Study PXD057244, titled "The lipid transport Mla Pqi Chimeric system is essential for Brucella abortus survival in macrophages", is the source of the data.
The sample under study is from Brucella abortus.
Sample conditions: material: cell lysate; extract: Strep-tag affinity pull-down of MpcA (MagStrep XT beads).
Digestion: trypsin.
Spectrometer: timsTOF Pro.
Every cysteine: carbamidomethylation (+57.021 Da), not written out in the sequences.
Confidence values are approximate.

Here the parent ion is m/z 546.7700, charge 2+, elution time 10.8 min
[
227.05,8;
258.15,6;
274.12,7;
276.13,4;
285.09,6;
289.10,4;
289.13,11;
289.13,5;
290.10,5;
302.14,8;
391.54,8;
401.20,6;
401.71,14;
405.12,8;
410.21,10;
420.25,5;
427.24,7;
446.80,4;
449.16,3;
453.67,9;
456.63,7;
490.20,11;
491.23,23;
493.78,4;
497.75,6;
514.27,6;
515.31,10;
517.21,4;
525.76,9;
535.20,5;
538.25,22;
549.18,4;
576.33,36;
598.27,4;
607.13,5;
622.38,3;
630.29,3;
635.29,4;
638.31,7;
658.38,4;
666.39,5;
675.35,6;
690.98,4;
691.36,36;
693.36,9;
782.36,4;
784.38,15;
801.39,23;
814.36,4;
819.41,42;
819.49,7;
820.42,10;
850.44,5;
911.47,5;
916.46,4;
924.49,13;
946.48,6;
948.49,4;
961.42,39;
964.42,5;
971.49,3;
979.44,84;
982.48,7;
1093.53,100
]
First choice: LCQDICKR
ID confidence: 0.99
Modified residues: only the fixed ones
Chemical formula: C43H77N15O14S2
Theoretical neutral mass: 1091.5216 Da
Precursor mass error: +3.5 ppm
Matched intensity: 43%
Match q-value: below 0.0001
Protein match: N-acetylmuramoyl-L-alanine amidase (BruAb1_1439, Q57C65)
Location: 137-144
Species: Brucella abortus
Neutral mass: 1091.525 Da
Residues the ladder does not order: C6-R8
Assignments: y(7)+ = 979.44, y(6)+ = 819.41, y(7)-H2O+ = 961.42, y(4)+ = 576.33, y(5)+ = 691.36, y(6)-H2O+ = 801.39, precursor-NH3++ = 538.25, y(6)++ = 410.21, b(2)+ = 274.12, y(6)-H2O++ = 401.20, int CK = 289.13, int CQ = 289.10, b(4)+ = 517.21, b(5)+ = 630.29